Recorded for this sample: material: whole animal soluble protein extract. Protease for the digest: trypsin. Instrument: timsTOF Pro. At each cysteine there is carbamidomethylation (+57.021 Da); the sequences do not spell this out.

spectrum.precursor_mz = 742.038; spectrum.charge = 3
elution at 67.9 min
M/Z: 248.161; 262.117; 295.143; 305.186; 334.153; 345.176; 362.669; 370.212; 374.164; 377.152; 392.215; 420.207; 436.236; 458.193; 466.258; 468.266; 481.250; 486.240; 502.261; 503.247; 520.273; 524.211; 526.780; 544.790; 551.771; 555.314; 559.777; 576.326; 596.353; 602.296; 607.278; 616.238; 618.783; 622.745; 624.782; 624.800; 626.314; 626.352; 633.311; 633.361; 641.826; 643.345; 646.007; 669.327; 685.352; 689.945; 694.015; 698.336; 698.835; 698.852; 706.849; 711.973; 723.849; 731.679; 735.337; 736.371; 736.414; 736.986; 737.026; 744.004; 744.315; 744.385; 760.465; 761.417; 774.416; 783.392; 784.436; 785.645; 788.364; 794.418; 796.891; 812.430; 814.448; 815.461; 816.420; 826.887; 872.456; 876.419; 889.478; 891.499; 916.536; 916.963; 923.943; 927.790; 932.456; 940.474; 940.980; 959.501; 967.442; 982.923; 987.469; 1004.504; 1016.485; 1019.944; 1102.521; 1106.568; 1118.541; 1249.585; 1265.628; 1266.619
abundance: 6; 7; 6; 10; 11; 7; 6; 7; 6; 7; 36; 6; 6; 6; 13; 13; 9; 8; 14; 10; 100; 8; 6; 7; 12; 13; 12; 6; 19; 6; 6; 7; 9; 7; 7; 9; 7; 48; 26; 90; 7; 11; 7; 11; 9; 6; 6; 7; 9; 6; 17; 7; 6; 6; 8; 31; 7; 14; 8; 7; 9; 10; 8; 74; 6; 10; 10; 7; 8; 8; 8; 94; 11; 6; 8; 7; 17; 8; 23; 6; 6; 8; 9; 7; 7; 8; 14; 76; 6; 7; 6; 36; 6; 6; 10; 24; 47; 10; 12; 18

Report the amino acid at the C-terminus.
Lysine [K].

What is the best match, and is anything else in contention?
TDKPIAWFFNDQQIQSGTK
Confidence: confident, 99%
Not ruled out: none found

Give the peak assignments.
248.161: y2+ | 295.143: internal-FF | 305.186: y3+ | 334.153: internal-WF | 345.176: b3+ | 370.212: internal-QQI | 392.215: y4+ | 436.236: y8-H2O++ | 502.261: y5-H2O+ | 503.247: y5-NH3+ | 520.273: y5+ | 555.314: b5+ | 559.777: y10++ | 602.296: b10-NH3++ | 624.800: y11-NH3++ | 626.352: b6+ | 633.311: y11++ | 633.361: y6+ | 698.336: y12-NH3++ | 698.835: y12-NH3++ iso1 | 706.849: y12++ | 736.371: prec-NH3+++ | 744.385: y7-NH3+ | 761.417: y7+ | 784.436: a7+ | 794.418: b7-H2O+ | 812.430: b7+ | 826.887: y14-NH3++ | 872.456: y8-NH3+ | 889.478: y8+ | 916.963: b15++ | 940.474: y16++ | 940.980: y16++ iso1 | 959.501: b8+ | 987.469: y9-NH3+ | 1004.504: y9+ | 1106.568: b9+ | 1118.541: y10+

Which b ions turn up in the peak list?
b3, b5, b6, b7, b8, b9 and b15.

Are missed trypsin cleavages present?
No, none.

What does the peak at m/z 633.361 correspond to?
m/z 633.361 = y6+; the last 6 residues (IQSGTK), charge 1+.

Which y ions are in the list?
y2, y3, y4, y5, y6, y7, y8, y9, y10, y11, y12 and y16.